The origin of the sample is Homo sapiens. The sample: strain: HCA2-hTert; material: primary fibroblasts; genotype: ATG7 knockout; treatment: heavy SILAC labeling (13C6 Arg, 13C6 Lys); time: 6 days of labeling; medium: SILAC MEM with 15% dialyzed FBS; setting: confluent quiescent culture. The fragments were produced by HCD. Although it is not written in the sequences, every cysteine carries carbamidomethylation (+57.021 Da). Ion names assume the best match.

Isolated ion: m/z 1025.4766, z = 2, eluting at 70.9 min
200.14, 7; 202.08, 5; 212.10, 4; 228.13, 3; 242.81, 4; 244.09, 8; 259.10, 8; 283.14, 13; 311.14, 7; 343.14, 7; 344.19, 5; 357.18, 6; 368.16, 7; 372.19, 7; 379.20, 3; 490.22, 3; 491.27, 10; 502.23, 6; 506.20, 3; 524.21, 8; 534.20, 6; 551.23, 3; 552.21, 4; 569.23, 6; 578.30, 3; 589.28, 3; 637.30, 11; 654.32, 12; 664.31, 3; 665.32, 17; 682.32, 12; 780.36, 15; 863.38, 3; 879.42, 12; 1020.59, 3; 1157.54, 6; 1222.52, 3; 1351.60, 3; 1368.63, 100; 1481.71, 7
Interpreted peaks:
491.27 y4
578.30 y5
665.32 y6
780.36 y7
879.42 y8
1157.54 y10
1368.63 y12
1481.71 y13
311.14 b2
368.16 b3
569.23 b5
682.32 b6
1351.60 y12-NH3
551.23 b5-H2O
552.21 b5-NH3
664.31 b6-H2O
283.14 a2
654.32 a6
200.14 int NI-CO
202.08 int SN
212.10 int PN
228.13 int NI
259.10 int GSN
343.14 int PNM
372.19 int GSNI
589.28 int PNMFV
Suggested sequence: YFGSNIPNMFVDSSCALK, probability 99%
Modifications: only the fixed ones; Precursor mass error: +2.5 ppm; Share of listed intensity explained: 79%; Protein match: Erlin-1 (ERLIN1, O75477); Location: 298-315; Species: Homo sapiens; Precursor neutral mass: 2048.939 Da